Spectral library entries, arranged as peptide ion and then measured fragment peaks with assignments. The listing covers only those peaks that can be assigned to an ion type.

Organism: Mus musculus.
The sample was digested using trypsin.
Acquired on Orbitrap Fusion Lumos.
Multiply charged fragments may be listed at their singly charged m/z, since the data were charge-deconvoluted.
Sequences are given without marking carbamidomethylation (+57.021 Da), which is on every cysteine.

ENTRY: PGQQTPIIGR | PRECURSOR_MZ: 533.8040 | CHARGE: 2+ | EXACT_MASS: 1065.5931
(127.086,6.9) = a2
(155.081,16.3) = b2
(175.119,12.6) = y1
(232.140,17.4) = y2
(255.145,9.6) = a3
(283.140,36.1) = b3
(345.225,13.0) = y3
(411.200,11.0) = b4
(494.236,8.2) = b5-H2O
(512.245,7.8) = b5
(555.362,100.0) = y5
(656.410,56.2) = y6
(767.445,17.9) = y7-NH3
(784.469,45.1) = y7
(894.518,19.5) = y8-H2O
(895.499,5.7) = y8-NH3
(912.520,18.0) = y8
(952.524,19.5) = y9-NH3
(969.549,79.6) = y9
Confidence in the match: 0.99

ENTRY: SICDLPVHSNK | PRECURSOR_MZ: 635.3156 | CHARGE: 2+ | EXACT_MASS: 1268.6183
(129.102,18.0) = y1-H2O
(133.043,22.8) = C(cam) immonium
(147.113,16.4) = y1
(173.129,97.1) = a2
(201.124,19.7) = b2
(244.131,5.7) = y2-NH3
(261.157,42.4) = y2
(276.066,45.1) = int CD
(348.190,14.9) = y3
(361.156,11.3) = b3
(389.151,19.0) = int ICD
(467.238,8.3) = y4-H2O
(476.185,13.7) = b4
(485.250,29.6) = y4
(526.257,5.0) = y9-H2O^2
(526.749,5.5) = y9-NH3^2
(535.262,27.5) = y9^2
(584.321,5.8) = y5
(663.361,9.2) = y6-H2O
(664.348,5.5) = y6-NH3
(681.373,100.0) = y6
(776.439,7.0) = y7-H2O
(794.456,31.5) = y7
(909.484,34.4) = y8
(1051.499,5.8) = y9-H2O
(1052.490,9.0) = y9-NH3
(1069.517,72.3) = y9
Confidence in the match: 0.99

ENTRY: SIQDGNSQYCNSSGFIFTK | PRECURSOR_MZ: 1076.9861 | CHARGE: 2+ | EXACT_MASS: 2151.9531
(173.128,47.3) = a2
(201.124,25.1) = b2
(216.098,11.6) = int SQ
(244.093,26.1) = int QD
(248.160,29.6) = y2
(374.131,10.7) = int DGNS
(395.229,75.0) = y3
(508.313,28.8) = y4
(712.402,20.3) = y6
(799.434,33.6) = y7
(886.465,42.0) = y8
(1000.510,35.9) = y9
(1160.540,77.0) = y10
(1323.598,100.0) = y11
(1451.673,13.9) = y12
(1538.682,38.4) = y13
(1652.721,11.9) = y14
(1824.792,18.5) = y16
Confidence in the match: 0.99